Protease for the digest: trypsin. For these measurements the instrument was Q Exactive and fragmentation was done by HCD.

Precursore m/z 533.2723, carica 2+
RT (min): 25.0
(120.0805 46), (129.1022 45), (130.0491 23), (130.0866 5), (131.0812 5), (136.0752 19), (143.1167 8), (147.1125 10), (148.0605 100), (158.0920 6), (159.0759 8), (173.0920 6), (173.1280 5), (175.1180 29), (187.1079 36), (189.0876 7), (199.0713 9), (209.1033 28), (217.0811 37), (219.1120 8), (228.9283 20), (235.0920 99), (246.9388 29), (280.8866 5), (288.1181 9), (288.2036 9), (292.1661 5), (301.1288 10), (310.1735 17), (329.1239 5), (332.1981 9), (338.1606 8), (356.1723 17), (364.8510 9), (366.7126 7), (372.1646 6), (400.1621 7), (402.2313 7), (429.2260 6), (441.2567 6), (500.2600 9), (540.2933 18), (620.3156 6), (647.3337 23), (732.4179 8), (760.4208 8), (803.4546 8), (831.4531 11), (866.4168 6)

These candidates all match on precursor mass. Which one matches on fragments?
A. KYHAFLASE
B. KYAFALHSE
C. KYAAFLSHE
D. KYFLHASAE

A (KYHAFLASE). Matched b and y ions per candidate: 8 for A, 4 for B, 2 for C and 3 for D.

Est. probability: 99%
Fragment annotation:
y1: 148.06
y2: 235.09
immonium F: 120.08
y2-H2O: 217.08
internal HA: 209.10
b5: 647.33
y1-H2O: 130.05
immonium Y: 136.08
internal HAF: 356.17
b7: 831.45
internal YH: 301.13
internal AFL: 332.20
y3-H2O: 288.12
b4: 500.26
internal AF: 219.11
internal AS: 159.08
a6: 732.42
a7: 803.45
b6: 760.42
b3: 429.23
internal YHA: 372.16
b2: 292.17
internal AS-CO: 131.08